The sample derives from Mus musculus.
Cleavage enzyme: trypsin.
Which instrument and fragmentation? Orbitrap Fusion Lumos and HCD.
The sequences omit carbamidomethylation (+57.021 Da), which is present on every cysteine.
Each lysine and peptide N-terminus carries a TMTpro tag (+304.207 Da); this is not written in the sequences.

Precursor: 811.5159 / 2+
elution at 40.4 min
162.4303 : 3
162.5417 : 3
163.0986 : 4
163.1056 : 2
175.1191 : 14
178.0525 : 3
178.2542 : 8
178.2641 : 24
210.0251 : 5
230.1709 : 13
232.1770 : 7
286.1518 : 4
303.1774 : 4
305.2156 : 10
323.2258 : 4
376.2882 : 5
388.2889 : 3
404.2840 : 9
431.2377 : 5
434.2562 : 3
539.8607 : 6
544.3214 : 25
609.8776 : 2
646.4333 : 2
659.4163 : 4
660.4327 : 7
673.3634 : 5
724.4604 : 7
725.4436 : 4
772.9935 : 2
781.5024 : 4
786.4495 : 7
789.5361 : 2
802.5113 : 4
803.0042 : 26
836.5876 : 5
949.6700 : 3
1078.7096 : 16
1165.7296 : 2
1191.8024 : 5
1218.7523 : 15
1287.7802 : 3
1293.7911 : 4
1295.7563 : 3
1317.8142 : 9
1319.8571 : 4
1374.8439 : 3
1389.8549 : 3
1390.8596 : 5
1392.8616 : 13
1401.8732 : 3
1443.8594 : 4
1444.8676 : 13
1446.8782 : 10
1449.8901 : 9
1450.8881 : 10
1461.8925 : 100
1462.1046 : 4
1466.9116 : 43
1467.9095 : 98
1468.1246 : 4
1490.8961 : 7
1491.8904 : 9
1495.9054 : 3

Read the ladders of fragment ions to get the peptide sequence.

For the precursor at m/z 811.5159 in charge state 2+, the neutral mass is 1621.017 Da.

y series, reading in from the C-terminus, initial value water plus a proton (19.018):
y1 175.1191: +156.1013 = R
y2 303.1774: +128.0583 = Q
y3 431.2377: +128.0603 = Q
y4 544.3214: +113.0837 = L/I
y5 673.3634: +129.0420 = E
y6 786.4495: +113.0861 = L/I
y7 1218.7523: +432.3028 = K(+304.21)
Delta (MH+ - last y): 403.27 = V with the terminal +304.21

b series, reading in from the N-terminus, initial value a proton (1.007):
b1 404.2840: +403.2767 = V with the terminal +304.21
b2 836.5876: +432.3036 = K(+304.21)
b3 949.6700: +113.0824 = L/I
b4 1078.7096: +129.0396 = E
b5 1191.8024: +113.0928 = L/I
b6 1319.8571: +128.0547 = Q
MH+ less water exceeds the last b ion by 284.16, corresponding to possibly Q + R

Match = VKLEIQQR, mass (calc.) = 1621.017 Da. Caveat: nothing in these steps tells L from I.

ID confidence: 99%
Assignments:
| m/z | ion |
|---|---|
| 175.1191 | y(1) |
| 286.1518 | y(2)-NH3 |
| 303.1774 | y(2) |
| 305.2156 | intact tag |
| 376.2882 | a(1) |
| 404.2840 | b(1) |
| 431.2377 | y(3) |
| 539.8607 | b(4)++ |
| 544.3214 | y(4) |
| 609.8776 | y(7)++ |
| 660.4327 | b(6)++ |
| 673.3634 | y(5) |
| 724.4604 | b(7)++ |
| 786.4495 | y(6) |
| 802.5113 | parent-H2O++ |
| 803.0042 | parent-NH3++ |
| 836.5876 | b(2) |
| 949.6700 | b(3) |
| 1078.7096 | b(4) |
| 1191.8024 | b(5) |
| 1218.7523 | y(7) |
| 1319.8571 | b(6) |